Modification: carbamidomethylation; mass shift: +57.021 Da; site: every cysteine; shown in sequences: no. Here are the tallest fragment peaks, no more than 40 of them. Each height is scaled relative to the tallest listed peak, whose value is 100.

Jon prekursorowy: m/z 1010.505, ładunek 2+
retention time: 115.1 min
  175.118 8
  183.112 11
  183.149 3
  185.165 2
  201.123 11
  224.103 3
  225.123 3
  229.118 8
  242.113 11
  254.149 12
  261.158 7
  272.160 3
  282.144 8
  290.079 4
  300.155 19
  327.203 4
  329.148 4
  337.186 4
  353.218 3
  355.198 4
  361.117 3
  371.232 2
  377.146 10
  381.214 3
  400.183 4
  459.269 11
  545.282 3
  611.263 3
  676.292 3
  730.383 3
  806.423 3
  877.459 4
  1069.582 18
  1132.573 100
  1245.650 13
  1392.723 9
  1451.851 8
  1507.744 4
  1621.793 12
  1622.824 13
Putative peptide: EVAVNDFLPASAAFEAVNR [near certain, 99%]
Formula: C90H138N24O29
Theoretical neutral mass: 2019.0062 Da
Interpreted peaks: y1+ +R (175.118); y4+ +AVN (459.269); y7+ +AFE (806.423); y8+ +A (877.459); y11+ +PAS (1132.573); y12+ +L (1245.650); y13+ +F (1392.723); y14+ +D (1507.744); y15+ +N (1621.793); b2+ +EV (229.118); b3+ +A (300.155); b3-H2O+ (282.144); b4-H2O+ (381.214); b6-NH3+ (611.263); a2+ (201.123); a3+ (272.160); FL internal (261.158); VND internal (329.148); NDF internal (377.146); AVND internal (400.183)

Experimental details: Species of origin: Glycine max. Leaf protein extracted with a plant total protein kit after methanol/acetone washes, tryptic digestion, shotgun LC-MS/MS on Orbitrap, Mascot search against soybean RefSeq. Recorded for this sample: material: leaf; setting: growth chamber, vermiculite; time: 28 days after planting. The digest was prepared with trypsin. Analysis was carried out on Q Exactive HF.